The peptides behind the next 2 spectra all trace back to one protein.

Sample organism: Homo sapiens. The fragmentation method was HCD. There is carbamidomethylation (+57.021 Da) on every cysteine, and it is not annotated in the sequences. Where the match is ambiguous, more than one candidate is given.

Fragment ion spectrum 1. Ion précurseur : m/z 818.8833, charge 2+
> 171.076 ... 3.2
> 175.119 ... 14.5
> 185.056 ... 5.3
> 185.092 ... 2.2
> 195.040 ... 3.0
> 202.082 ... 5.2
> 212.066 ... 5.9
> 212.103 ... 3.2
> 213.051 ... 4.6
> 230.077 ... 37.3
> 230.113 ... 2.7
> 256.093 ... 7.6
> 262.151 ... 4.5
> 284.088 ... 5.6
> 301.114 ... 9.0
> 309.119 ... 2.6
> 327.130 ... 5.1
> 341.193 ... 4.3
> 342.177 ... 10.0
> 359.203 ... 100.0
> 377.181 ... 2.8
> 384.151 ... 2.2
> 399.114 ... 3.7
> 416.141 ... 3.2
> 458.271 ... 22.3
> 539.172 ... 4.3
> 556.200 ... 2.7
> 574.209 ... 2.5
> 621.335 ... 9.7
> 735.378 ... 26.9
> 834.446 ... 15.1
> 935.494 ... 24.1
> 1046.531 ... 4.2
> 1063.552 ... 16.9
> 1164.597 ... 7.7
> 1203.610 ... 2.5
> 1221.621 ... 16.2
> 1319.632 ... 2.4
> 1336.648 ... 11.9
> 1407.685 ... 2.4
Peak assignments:
y1 +R	175.119
y2 +S	262.151
y3 +P	359.203
y4 +V	458.271
y5 +Y	621.335
y6 +N	735.378
y7 +V	834.446
y8 +T	935.494
y9 +Q	1063.552
y10 +T	1164.597
y11 +G	1221.621
y12 +D	1336.648
y13 +A	1407.685
b2 +DN	230.077
b3 +A	301.114
b4 +D	416.141
b6 +GT	574.209
y3-H2O	341.193
y3-NH3	342.177
y9-NH3	1046.531
y11-H2O	1203.610
y12-NH3	1319.632
b2-H2O	212.066
b2-NH3	213.051
b3-NH3	284.088
b4-NH3	399.114
b6-H2O	556.200
a2	202.082
int PS	185.092
int TQ-H2O	212.103
int TQ	230.113
int VNY	377.181
Proposed peptide: DNADGTQTVNYVPSR (0.99)

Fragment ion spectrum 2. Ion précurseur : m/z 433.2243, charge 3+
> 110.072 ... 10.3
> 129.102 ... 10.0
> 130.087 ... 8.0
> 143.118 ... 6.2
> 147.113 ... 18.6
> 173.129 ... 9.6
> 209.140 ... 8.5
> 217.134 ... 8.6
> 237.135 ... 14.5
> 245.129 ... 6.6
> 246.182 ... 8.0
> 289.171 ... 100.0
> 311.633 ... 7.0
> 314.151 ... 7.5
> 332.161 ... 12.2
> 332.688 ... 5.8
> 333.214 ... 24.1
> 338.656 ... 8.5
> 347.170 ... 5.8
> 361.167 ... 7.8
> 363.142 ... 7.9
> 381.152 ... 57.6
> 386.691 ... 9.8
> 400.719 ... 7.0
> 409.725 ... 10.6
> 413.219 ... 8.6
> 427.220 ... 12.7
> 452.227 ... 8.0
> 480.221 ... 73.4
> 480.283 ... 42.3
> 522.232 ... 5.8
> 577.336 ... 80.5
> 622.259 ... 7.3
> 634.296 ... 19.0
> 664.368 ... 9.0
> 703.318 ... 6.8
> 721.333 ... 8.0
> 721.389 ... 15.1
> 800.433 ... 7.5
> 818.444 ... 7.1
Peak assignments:
y1 +K	147.113
y2 +V	246.182
y3 +S	333.214
y4 +F	480.283
y5 +P	577.336
y5++	289.171
y6 +S	664.368
y6++	332.688
y7 +G	721.389
y8 +P	818.444
y8++	409.725
b3 +DQH	381.152
b4 +V	480.221
b6 +PG	634.296
b7 +S	721.333
b7++	361.167
y1-H2O	129.102
y1-NH3	130.087
y8-H2O	800.433
y8-H2O++	400.719
b3-H2O	363.142
b7-H2O	703.318
a4	452.227
precursor-H2O+++	427.220
int HV-CO	209.140
int PF-CO	217.134
int HV	237.135
int PF	245.129
int SPF-H2O	314.151
int SPF	332.161
immonium H	110.072
Proposed peptide: DQHVPGSPFSVK (0.99)

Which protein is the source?
Filamin-A (FLNA, P21333).